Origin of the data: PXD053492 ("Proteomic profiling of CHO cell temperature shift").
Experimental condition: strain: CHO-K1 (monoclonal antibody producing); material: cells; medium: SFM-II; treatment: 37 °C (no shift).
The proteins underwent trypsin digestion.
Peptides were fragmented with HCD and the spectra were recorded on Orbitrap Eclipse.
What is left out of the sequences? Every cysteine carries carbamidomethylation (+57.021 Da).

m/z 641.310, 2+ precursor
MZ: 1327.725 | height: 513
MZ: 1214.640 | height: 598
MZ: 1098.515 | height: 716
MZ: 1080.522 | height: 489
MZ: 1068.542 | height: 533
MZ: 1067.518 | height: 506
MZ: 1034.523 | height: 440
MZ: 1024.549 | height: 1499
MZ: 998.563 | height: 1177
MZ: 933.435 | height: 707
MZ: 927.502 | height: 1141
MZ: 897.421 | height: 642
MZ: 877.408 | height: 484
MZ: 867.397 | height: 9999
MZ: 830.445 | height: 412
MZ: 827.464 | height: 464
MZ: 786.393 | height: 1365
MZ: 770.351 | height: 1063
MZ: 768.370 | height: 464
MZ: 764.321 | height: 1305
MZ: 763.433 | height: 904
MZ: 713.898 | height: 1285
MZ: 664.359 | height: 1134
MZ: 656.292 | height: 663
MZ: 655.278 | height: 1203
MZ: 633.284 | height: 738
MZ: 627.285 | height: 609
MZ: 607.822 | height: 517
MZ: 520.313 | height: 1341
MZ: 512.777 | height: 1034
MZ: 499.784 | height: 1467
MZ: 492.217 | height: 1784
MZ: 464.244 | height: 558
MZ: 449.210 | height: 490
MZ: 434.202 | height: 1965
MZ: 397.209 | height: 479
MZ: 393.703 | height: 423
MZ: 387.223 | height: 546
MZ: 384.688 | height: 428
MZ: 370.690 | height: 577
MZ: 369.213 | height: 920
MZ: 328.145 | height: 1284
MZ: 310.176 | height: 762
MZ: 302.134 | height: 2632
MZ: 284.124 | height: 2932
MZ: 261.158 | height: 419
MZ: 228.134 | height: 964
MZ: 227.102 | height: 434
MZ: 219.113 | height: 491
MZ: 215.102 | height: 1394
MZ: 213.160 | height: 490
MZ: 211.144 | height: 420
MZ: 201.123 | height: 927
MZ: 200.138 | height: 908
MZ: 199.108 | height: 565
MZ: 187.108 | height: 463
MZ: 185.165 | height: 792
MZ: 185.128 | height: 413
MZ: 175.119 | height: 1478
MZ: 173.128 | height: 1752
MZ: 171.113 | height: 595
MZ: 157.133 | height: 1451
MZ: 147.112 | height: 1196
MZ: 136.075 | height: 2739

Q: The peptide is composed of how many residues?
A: The peptide has 11 residues.

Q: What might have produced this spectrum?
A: VDSIPGFEFDR
Certainty: very high

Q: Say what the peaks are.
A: y1 (175.119); a2 (187.108); b2 (215.102); b3-H2O (284.124); b3 (302.134); b4-H2O (397.209); y7++ (434.202); y6 (770.351); y7 (867.397); y9 (1067.518)

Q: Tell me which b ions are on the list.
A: b2 and b3.

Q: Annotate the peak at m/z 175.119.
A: The ion at m/z 175.119 is y1, corresponding to the last residue (R), charge 1+.